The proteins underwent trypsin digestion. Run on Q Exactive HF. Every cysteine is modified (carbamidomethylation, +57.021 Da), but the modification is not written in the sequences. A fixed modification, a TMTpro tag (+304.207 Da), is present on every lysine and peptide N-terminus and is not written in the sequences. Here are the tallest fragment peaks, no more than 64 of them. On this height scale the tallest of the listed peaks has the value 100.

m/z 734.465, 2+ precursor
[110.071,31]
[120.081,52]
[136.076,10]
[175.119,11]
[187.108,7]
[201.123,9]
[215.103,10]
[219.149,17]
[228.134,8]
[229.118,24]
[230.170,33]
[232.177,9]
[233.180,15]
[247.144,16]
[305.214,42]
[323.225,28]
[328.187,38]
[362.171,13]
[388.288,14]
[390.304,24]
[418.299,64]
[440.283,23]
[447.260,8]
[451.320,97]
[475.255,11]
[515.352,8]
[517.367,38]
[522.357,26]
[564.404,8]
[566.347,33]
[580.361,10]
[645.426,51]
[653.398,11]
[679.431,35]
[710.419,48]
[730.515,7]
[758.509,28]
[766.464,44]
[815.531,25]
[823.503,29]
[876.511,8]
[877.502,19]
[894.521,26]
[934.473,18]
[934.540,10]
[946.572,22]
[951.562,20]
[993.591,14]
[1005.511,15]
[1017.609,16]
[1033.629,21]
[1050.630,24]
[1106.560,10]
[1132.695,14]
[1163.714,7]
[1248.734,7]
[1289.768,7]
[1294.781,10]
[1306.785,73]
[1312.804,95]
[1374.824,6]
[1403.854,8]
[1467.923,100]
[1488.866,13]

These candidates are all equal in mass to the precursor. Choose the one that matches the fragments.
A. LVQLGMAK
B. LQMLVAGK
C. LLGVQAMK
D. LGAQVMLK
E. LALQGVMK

A

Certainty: secure
Fragment assignments: tag ion (305.21); a1 (390.30); b1 (418.30); y1 (451.32); b2 (517.37); y2 (522.36); b3 (645.43); y3 (653.40); y4 (710.42); a4 (730.52); b4 (758.51); b5 (815.53); y5 (823.50); y6-NH3 (934.54); b6 (946.57); y6 (951.56); b7 (1017.61); y7 (1050.63); precursor (1467.92)